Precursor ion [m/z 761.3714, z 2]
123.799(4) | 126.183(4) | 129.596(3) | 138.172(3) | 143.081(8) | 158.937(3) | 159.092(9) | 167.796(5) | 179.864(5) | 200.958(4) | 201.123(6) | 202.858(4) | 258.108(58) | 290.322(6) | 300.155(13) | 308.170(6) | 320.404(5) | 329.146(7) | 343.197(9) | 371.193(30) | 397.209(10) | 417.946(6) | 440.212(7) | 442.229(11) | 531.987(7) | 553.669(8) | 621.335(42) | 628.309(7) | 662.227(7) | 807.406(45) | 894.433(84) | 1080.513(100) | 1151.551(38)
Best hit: AADLAWSGEPVYSR
Confidence: almost certain
Close rivals: none in contention
Formula: C68H100N18O22
Monoisotopic mass: 1520.7260 Da
Precursor mass error: +1.5 ppm
Share of listed intensity explained: 80%
From protein: Heme-binding protein (THSYN_13475, A0A2K8UGT9)
Position in protein: 154-167
Taxon: Candidatus Thiodictyon
Peaks accounted for:
- b(2), 143.081
- immonium W, 159.092
- b(3), 258.108
- internal ADL, 300.155
- a(4), 343.197
- b(4), 371.193
- b(5), 442.229
- y(5), 621.335
- b(6), 628.309
- y(7), 807.406
- y(8), 894.433
- y(9), 1080.513
- y(10), 1151.551

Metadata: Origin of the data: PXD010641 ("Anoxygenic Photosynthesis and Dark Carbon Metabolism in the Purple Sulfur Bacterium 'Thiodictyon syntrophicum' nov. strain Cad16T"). The sample was obtained from Candidatus Thiodictyon syntrophicum str. Cad16. Enzymatic digestion was performed using trypsin. MS instrument: Q Exactive | fragmentation: HCD.